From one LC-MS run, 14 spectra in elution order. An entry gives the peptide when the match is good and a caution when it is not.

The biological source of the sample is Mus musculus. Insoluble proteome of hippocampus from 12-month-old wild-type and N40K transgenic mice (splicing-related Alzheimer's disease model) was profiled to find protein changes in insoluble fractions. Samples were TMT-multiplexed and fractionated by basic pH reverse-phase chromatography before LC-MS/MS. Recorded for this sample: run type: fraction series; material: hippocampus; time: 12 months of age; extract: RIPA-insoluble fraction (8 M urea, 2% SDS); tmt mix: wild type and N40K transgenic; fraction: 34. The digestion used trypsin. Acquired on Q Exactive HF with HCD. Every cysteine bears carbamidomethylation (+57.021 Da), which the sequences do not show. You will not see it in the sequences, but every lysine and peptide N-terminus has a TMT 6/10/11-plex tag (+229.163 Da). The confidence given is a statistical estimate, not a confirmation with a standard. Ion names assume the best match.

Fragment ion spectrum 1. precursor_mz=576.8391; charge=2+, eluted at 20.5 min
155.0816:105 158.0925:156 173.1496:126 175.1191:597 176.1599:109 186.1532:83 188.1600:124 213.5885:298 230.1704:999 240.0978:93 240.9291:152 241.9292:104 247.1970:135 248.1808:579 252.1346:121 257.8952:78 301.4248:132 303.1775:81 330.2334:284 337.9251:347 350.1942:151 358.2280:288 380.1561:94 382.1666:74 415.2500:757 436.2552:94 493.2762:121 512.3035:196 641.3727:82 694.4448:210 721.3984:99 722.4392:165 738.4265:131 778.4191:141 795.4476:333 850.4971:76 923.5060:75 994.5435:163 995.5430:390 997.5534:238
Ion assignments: 175.12 = y(1), 303.18 = y(2), 641.37 = y(5), 738.43 = y(6), 795.45 = y(7), 358.23 = b(1), 415.25 = b(2), 512.30 = b(3), 722.44 = b(5), 850.50 = b(6), 158.09 = y(1)-NH3, 721.40 = y(6)-NH3, 778.42 = y(7)-NH3, 330.23 = a(1), 694.44 = a(5), 252.13 = int. GPP, 436.26 = int. PPLQ, 230.17 = intact tag
Best hit: QGPPLQQR, probability 99%
Molecular formula: C47[13C]4H86N15[15N]O14
Source protein: Synapsin-1 (Syn1, O88935)

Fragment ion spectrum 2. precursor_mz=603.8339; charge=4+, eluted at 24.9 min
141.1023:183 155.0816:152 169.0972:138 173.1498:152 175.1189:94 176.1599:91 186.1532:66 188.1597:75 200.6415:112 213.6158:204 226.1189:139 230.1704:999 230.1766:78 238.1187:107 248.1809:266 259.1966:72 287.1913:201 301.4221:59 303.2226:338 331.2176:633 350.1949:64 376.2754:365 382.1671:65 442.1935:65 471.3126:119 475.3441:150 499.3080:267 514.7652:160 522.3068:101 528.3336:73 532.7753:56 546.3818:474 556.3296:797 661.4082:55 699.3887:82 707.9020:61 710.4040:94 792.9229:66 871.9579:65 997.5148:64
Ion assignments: 376.28 = y(1), 475.34 = y(2), 546.38 = y(3), 661.41 = y(4), 522.31 = y(7)++, 707.90 = y(10)++, 331.22 = b(1), 499.31 = b(3), 556.33 = b(4), 710.40 = b(6), 997.51 = b(9), 699.39 = y(10)-NH3++, 303.22 = a(1), 471.31 = a(3), 528.33 = a(4), 141.10 = int. PA-CO, 155.08 = int. GP, 169.10 = int. PA, 226.12 = int. PAG, 442.19 = int. PGTAD, 230.17 = intact tag
Best hit: TPAGPGTADSQRPREDAVK with an M+1 precursor, probability 99%
Molecular formula: C96[13C]8H173N29[15N]2O34
Source protein: Protein TANC1 (Tanc1, Q0VGY8)

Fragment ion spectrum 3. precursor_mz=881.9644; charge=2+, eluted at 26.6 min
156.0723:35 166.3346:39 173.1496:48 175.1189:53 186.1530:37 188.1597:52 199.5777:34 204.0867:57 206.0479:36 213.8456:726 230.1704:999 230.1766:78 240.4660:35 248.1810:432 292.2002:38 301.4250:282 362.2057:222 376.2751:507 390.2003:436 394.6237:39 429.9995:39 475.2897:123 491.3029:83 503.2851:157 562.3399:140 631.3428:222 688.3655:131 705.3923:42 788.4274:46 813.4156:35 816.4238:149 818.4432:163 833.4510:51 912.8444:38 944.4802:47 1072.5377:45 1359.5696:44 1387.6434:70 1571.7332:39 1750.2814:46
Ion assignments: 376.28 = y(1), 491.30 = y(2), 562.34 = y(3), 390.20 = b(1), 503.29 = b(2), 631.34 = b(3), 688.37 = b(4), 816.42 = b(5), 944.48 = b(6), 1072.54 = b(8), 1387.64 = b(11), 362.21 = a(1), 475.29 = a(2), 788.43 = a(5), 230.17 = intact tag
Best hit: CLQGQQGAEADK, probability 99%
Molecular formula: C67[13C]8H125N19[15N]2O25S
Source protein: Rho GTPase-activating protein 44 (Arhgap44, Q5SSM3)
Termini: one end was not made by the enzyme

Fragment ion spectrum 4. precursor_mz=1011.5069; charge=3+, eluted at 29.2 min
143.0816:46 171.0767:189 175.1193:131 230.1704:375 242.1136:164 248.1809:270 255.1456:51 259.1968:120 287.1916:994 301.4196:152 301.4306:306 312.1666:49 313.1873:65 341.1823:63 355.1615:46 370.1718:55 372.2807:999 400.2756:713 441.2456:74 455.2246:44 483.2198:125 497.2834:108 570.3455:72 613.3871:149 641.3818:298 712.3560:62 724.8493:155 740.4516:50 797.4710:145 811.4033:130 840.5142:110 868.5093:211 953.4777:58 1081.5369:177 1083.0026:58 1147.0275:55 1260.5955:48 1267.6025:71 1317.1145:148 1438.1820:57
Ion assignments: 175.12 = y(1), 497.28 = y(5), 811.40 = y(9), 953.48 = y(11), 1081.54 = y(13), 1267.60 = y(15), 712.36 = y(16)++, 1083.00 = y(25)++, 1147.03 = y(27)++, 1260.60 = y(30)++, 1317.11 = y(31)++, 287.19 = b(1), 400.28 = b(2), 570.35 = b(4), 641.38 = b(5), 740.45 = b(6), 797.47 = b(7), 868.51 = b(8), 255.15 = y(2)-NH3, 312.17 = y(3)-NH3, 259.20 = a(1), 372.28 = a(2), 613.39 = a(5), 840.51 = a(8), 143.08 = int. AA, 171.08 = int. P[+15.9949]G, 242.11 = int. P[+15.9949]GA, 341.18 = int. P[+15.9949]GAV, 355.16 = int. AP[+15.9949]GP[+15.9949], 483.22 = int. P[+15.9949]GP[+15.9949]AGA, 230.17 = intact tag
Best hit: GIP[+15.9949]GAVGAP[+15.9949]GP[+15.9949]AGASGDRGEAGAAGP[+15.9949]SGPAGPR, probability 35%

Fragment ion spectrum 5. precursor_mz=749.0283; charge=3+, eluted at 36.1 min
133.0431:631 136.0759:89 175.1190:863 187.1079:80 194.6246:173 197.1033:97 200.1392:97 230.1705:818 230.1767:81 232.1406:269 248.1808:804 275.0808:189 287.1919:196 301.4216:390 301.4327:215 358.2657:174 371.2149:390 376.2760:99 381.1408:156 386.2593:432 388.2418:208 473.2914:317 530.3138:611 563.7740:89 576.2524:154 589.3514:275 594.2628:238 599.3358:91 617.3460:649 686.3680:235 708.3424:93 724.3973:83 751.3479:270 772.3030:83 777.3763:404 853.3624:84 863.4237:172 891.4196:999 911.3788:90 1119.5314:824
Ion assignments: 175.12 = y(1), 388.24 = y(3), 194.62 = y(3)++, 563.77 = y(10)++, 287.19 = b(1), 386.26 = b(2), 473.29 = b(3), 530.31 = b(4), 617.35 = b(5), 777.38 = b(6), 891.42 = b(7), 1119.53 = b(9), 371.21 = y(3)-NH3, 751.35 = y(7)-NH3, 911.38 = y(8)-NH3, 599.34 = b(5)-H2O, 358.27 = a(2), 589.35 = a(5), 863.42 = a(7), 187.11 = int. VS, 275.08 = int. CN, 381.14 = int. PEGD[-18.0106], 594.26 = int. PEGD[-18.0106]GR, 133.04 = Imm-C(cam), 230.17 = intact tag
Best hit: GVSGSCNIDVVCPEGD[-18.0106]GRR, probability 75%; alternatively GVSGSCNIDVVCPE[-18.0106]GDGRR, probability 15%
Source protein: Protease 1 (P15636)

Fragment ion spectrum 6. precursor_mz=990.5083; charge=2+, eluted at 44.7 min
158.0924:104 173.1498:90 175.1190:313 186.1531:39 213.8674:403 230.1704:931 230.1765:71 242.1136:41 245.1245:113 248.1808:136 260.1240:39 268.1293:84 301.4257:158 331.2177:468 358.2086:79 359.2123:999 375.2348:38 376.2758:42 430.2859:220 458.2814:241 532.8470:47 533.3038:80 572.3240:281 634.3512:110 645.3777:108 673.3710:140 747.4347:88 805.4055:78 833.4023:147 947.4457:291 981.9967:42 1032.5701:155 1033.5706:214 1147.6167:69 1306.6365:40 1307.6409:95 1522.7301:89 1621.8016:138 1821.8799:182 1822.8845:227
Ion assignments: 175.12 = y(1), 375.23 = y(3), 533.30 = y(5), 634.35 = y(6), 747.43 = y(7), 1032.57 = y(10), 1306.64 = y(12), 359.21 = b(1), 458.28 = b(2), 572.32 = b(3), 673.37 = b(4), 833.40 = b(5), 947.45 = b(6), 158.09 = y(1)-NH3, 245.12 = y(2)-NH3, 358.21 = y(3)-NH3, 331.22 = a(1), 430.29 = a(2), 645.38 = a(4), 805.41 = a(5), 242.11 = int. TGT-H2O, 260.12 = int. TGT, 230.17 = intact tag, 1033.57 = y(10) 13C, 1307.64 = y(12) 13C
Best hit: EVNTCNPSTITGTLSR with an M+1 precursor, probability 90%
Molecular formula: C78[13C]4H140N23[15N]O30S
Source protein: Adhesion G protein-coupled receptor B2 (Adgrb2, Q8CGM1)

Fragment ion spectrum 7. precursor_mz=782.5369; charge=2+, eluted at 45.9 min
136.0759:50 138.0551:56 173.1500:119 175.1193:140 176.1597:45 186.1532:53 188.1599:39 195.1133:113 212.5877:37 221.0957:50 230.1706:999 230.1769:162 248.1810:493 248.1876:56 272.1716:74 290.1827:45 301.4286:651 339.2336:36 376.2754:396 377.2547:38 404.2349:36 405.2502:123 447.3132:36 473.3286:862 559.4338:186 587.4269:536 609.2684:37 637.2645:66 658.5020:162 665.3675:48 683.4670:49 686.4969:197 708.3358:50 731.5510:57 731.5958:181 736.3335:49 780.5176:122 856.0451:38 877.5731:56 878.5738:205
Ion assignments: 376.28 = y(1), 473.33 = y(2), 683.47 = y(4), 780.52 = y(5), 877.57 = y(6), 587.43 = b(1), 686.50 = b(2), 559.43 = a(1), 658.50 = a(2), 405.25 = int. PPPI, 230.17 = intact tag, 878.57 = y(6) 13C
Best hit: KVPPPIPK with an M+1 precursor, probability 99%
Molecular formula: C67[13C]12H134N13[15N]3O15
Source protein: Disks large-associated protein 3 (Dlgap3, Q6PFD5)

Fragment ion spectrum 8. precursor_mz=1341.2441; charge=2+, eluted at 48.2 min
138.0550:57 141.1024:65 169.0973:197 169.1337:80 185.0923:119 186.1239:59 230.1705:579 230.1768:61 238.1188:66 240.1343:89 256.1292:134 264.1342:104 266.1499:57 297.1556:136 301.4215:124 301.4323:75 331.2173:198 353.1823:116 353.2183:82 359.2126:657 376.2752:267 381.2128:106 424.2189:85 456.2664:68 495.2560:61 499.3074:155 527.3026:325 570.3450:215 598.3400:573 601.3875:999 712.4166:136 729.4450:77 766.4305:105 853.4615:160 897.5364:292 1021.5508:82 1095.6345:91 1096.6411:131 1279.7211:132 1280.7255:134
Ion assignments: 376.28 = y(1), 601.39 = y(3), 729.45 = y(4), 897.54 = y(6), 1095.63 = y(8), 1279.72 = y(10), 359.21 = b(1), 456.27 = b(2), 527.30 = b(3), 598.34 = b(4), 766.43 = b(6), 853.46 = b(7), 1021.55 = b(9), 712.42 = y(4)-NH3, 331.22 = a(1), 499.31 = a(3), 570.35 = a(4), 141.10 = int. PA-CO, 169.10 = int. PA, 185.09 = int. SP, 238.12 = int. PAS-H2O, 240.13 = int. PAA, 256.13 = int. PAS, 266.15 = int. PAP, 297.16 = int. PAQ, 353.18 = int. PASP, 381.21 = int. PSPV, 424.22 = int. PASPA, 495.26 = int. PTPAQ, 230.17 = intact tag, 1096.64 = y(8) 13C, 1280.73 = y(10) 13C
Best hit: EPAAPASPAPSPVPSPTPAQPQK with an M+1 precursor, probability 99%
Molecular formula: C115[13C]8H196N28[15N]2O36
Source protein: MAP7 domain-containing protein 1 (Map7d1, A2AJI0)

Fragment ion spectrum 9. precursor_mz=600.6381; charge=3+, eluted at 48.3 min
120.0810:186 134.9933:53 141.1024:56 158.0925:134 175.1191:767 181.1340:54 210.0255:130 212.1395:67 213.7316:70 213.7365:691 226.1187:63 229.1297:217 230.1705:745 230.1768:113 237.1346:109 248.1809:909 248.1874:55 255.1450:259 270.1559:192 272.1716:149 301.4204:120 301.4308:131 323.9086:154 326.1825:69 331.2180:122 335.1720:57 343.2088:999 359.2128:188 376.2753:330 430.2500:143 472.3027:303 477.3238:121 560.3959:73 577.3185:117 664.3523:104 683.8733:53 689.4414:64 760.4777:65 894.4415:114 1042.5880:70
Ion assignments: 175.12 = y(1), 272.17 = y(2), 343.21 = y(3), 359.21 = b(1), 430.25 = b(2), 577.32 = b(3), 664.35 = b(4), 894.44 = b(6), 158.09 = y(1)-NH3, 255.15 = y(2)-NH3, 326.18 = y(3)-NH3, 331.22 = a(1), 120.08 = Imm-F, 230.17 = intact tag
Best hit: EAFSTEPRFCAPR with an M+3 precursor, probability 99%
Molecular formula: C76[13C]4H122N21[15N]O23S
Source protein: Disks large-associated protein 3 (Dlgap3, Q6PFD5)

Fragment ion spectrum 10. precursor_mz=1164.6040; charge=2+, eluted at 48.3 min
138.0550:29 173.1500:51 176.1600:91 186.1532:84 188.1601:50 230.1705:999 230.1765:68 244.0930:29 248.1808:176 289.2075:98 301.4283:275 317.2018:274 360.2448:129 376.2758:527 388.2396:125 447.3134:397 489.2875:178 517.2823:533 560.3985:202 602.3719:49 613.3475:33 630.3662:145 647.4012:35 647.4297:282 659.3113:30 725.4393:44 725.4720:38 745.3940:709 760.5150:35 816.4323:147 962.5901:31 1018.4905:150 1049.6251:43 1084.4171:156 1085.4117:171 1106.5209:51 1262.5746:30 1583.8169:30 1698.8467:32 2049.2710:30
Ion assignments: 376.28 = y(1), 447.31 = y(2), 560.40 = y(3), 647.43 = y(4), 760.52 = y(5), 317.20 = b(1), 388.24 = b(2), 517.28 = b(3), 630.37 = b(4), 745.39 = b(5), 816.43 = b(6), 1018.49 = b(8), 289.21 = a(1), 360.24 = a(2), 489.29 = a(3), 602.37 = a(4), 230.17 = intact tag
Best hit: SAELDASDSSSSSNLSLAK with an M+1 precursor, probability 45%; alternatively SAELDASDSSSSSN[+0.9840]LSLAK, probability 30%

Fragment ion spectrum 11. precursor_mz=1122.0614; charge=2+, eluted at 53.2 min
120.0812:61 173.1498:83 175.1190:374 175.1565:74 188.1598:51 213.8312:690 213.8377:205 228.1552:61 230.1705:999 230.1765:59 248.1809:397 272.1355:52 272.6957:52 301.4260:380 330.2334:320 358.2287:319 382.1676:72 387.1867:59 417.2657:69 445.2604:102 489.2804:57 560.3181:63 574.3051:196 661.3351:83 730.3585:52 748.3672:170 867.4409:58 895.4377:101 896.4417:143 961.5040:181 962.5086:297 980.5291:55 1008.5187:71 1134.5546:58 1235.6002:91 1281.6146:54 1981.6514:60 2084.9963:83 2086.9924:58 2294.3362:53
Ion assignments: 175.12 = y(1), 489.28 = y(4), 560.32 = y(5), 961.50 = y(9), 358.23 = b(1), 445.26 = b(2), 574.31 = b(3), 661.34 = b(4), 748.37 = b(5), 895.44 = b(6), 1008.52 = b(7), 1281.61 = b(10), 272.14 = y(2)-NH3, 730.36 = b(5)-H2O, 330.23 = a(1), 417.27 = a(2), 867.44 = a(6), 980.53 = a(7), 387.19 = int. ITGD, 120.08 = Imm-F, 230.17 = intact tag, 896.44 = b(6) 13C, 962.51 = y(9) 13C
Best hit: QSESSFITGDINSSASLNR with an M+1 precursor, probability 85%
Molecular formula: C90[13C]4H153N26[15N]O36
Source protein: Adhesion G protein-coupled receptor L3 (Adgrl3, Q80TS3)

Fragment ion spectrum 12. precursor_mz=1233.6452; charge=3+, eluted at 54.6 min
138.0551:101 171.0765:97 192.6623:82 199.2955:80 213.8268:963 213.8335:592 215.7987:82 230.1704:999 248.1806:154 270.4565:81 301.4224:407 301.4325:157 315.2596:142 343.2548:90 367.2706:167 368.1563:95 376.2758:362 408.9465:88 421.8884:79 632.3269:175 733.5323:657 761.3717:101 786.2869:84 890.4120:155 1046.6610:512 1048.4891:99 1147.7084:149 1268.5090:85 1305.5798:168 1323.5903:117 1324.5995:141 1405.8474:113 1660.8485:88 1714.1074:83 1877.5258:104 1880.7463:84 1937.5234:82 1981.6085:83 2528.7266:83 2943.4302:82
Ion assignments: 376.28 = y(1), 733.53 = y(2), 367.27 = y(2)++, 1046.66 = y(5), 1147.71 = y(6), 343.25 = b(1), 632.33 = b(3), 761.37 = b(4), 890.41 = b(5), 1048.49 = b(7), 1323.59 = b(10), 1305.58 = b(10)-H2O, 315.26 = a(1), 230.17 = intact tag, 1324.60 = b(10) 13C
Best hit: ICEEETGSTSIQAADSTAVNGSITPTDKK with an M+1 precursor, probability 80%; alternatively ICEEETGSTSIQAADSTAVN[+0.9840]GSITPTDKK, probability 5%
Source protein: Cytokine-like nuclear factor N-PAC (Glyr1, Q922P9)

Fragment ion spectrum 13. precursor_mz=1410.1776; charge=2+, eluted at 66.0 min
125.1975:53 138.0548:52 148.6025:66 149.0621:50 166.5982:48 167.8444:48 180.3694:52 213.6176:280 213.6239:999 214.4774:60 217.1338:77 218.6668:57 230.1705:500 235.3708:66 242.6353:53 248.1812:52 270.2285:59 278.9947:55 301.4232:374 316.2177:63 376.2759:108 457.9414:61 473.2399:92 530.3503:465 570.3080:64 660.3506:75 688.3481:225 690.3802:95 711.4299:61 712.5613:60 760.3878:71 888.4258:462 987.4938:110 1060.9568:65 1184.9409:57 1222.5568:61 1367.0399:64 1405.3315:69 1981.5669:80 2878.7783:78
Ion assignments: 376.28 = y(1), 530.35 = y(3), 690.38 = y(4), 688.35 = b(4), 888.43 = b(6), 987.49 = b(7), 760.39 = y(5)-NH3, 316.22 = a(1), 660.35 = a(4), 473.24 = int. PFID, 230.17 = intact tag
Best hit: NSQEAEVACPFIDSTYSCPGK with an M+1 precursor, probability 90%
Molecular formula: C115[13C]8H190N28[15N]2O41S2
Source protein: RanBP-type and C3HC4-type zinc finger-containing protein 1 (Rbck1, Q9WUB0)

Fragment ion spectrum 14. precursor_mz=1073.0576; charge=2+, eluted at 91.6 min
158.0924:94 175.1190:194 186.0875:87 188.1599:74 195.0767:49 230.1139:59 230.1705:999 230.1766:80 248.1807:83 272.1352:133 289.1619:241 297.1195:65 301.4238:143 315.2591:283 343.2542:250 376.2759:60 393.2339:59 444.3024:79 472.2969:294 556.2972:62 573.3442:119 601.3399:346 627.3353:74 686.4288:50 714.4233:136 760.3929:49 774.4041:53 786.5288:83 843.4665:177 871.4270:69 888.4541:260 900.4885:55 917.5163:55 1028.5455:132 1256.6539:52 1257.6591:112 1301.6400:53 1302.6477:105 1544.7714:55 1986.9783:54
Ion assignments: 175.12 = y(1), 289.16 = y(2), 760.39 = y(6), 888.45 = y(7), 1301.64 = y(11), 343.25 = b(1), 472.30 = b(2), 601.34 = b(3), 714.42 = b(4), 843.47 = b(5), 900.49 = b(6), 1028.55 = b(7), 1256.65 = b(9), 158.09 = y(1)-NH3, 272.14 = y(2)-NH3, 871.43 = y(7)-NH3, 315.26 = a(1), 444.30 = a(2), 573.34 = a(3), 686.43 = a(4), 186.09 = int. GQ, 230.11 = int. TQ, 230.17 = intact tag, 1257.66 = b(9) 13C, 1302.65 = y(11) 13C
Best hit: IEELEGQLDQLTQENR with an M+1 precursor, probability 99%
Molecular formula: C87[13C]4H151N24[15N]O34
Source protein: IQ motif and SEC7 domain-containing protein 2 (Iqsec2, Q5DU25)